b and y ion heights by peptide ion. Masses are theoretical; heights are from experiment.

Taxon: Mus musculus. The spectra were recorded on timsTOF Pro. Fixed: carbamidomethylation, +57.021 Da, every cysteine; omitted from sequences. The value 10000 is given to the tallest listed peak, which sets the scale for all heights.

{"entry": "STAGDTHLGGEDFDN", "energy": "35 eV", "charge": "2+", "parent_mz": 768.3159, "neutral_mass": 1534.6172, "peak_list": [[510.183,6001,"y4"],[639.226,7573,"y5"],[670.279,3286,"b7"],[753.269,4714,"y7"],[783.363,10000,"b8"],[866.353,1571,"y8"],[897.406,10000,"b10"],[1003.412,2571,"y9"],[1026.449,5713,"b11"]]}

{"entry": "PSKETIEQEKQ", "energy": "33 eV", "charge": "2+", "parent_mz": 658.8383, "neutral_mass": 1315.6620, "peak_list": [[313.187,4404,"b3"],[404.214,3989,"y3"],[442.230,10000,"b4"],[532.273,7046,"y4"],[543.277,3057,"b5"],[656.361,8809,"b6"],[661.315,6943,"y5"],[774.399,5752,"y6"],[785.404,5078,"b7"],[875.447,3938,"y7"],[913.463,8188,"b8"],[1004.490,5854,"y8"],[1042.505,4299,"b9"]]}

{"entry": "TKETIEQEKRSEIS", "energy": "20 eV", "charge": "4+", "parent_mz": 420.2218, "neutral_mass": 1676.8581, "peak_list": [[296.158,1428,"y5^2"],[359.193,2830,"b3"],[360.206,2032,"y6^2"],[415.716,2693,"b7^2"],[424.727,2610,"y7^2"],[435.209,1428,"y4"],[460.240,5522,"b4"],[480.238,1951,"b8^2"],[488.757,3462,"y8^2"],[544.285,1373,"b9^2"],[553.278,10000,"y9^2"],[573.324,1483,"b5"],[609.820,1786,"y10^2"],[665.852,2417,"b11^2"],[702.367,2445,"b6"],[719.405,989,"y6"],[724.865,1456,"y12^2"],[730.373,2142,"b12^2"],[830.425,1208,"b7"],[848.447,961,"y7"]]}

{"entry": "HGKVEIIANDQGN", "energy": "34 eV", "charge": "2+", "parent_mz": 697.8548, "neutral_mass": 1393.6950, "peak_list": [[422.251,5859,"b4"],[433.168,3838,"y4"],[547.211,8584,"y5"],[618.248,10000,"y6"],[664.378,3132,"b6"],[777.462,4243,"b7"],[962.542,4749,"b9"],[1077.569,2727,"b10"]]}